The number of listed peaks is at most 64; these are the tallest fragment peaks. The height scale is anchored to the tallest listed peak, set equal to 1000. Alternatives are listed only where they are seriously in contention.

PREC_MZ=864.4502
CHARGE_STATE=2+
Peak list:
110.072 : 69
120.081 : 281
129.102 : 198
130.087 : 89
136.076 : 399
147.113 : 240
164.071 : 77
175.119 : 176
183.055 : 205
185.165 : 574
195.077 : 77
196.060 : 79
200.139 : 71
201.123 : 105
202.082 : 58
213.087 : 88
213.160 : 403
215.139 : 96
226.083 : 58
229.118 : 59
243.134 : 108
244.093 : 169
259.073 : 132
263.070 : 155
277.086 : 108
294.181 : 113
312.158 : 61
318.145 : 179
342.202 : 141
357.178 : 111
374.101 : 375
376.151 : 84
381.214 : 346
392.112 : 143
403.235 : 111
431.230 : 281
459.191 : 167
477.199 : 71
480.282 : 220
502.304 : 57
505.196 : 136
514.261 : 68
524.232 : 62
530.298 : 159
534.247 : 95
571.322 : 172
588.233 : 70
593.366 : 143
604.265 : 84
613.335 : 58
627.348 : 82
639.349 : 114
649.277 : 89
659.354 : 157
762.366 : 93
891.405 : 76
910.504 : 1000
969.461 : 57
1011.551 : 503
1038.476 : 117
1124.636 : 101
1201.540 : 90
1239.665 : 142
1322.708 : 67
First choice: VLEM(ox)DITPGYLVSFK
P(correct): 0.99
Also possible: none in contention
PTMs: oxidation on M4; Calculated monoisotopic mass: 1726.8852 Da; Mass error: +0.4 ppm; Share of listed intensity explained: 70%; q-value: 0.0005; Observed mass: 1726.886 Da; Order taken from the database: V1-L2, P8-Y10
Fragment matches: 910.504 y8 | 185.165 a2 | 1011.551 y9 | 213.160 b2 | 136.076 imm. Y | 374.101 internal EM(ox)D-H2O | 381.214 y3 | 120.081 imm. F | 431.230 internal PGYL | 147.113 y1 | 480.282 y4 | 129.102 y1-H2O | 318.145 internal PGY | 530.298 internal PGYLV | 263.070 internal M(ox)D | 392.112 internal EM(ox)D | 593.366 y5 | 1239.665 y11 | 342.202 b3 | 505.196 internal LEM(ox)D | 259.073 internal EM(ox)-H2O | 294.181 y2 | 243.134 internal LE | 277.086 internal EM(ox) | 201.123 internal DI-CO | 1124.636 y10 | 215.139 internal IT | 130.087 y1-NH3 | 604.265 b5 | 376.151 internal M(ox)DI | 477.199 internal M(ox)DIT | 1322.708 y12-CH4SO | 229.118 internal DI

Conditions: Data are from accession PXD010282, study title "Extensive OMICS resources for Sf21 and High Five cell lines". Organisms in this study: Spodoptera frugiperda and Trichoplusia ni. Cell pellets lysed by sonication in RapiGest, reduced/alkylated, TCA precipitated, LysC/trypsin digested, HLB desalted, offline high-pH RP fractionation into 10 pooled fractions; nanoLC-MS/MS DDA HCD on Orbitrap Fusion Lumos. The protease used was trypsin. Fragments with a clear isotope pattern were recalculated as singly charged ions.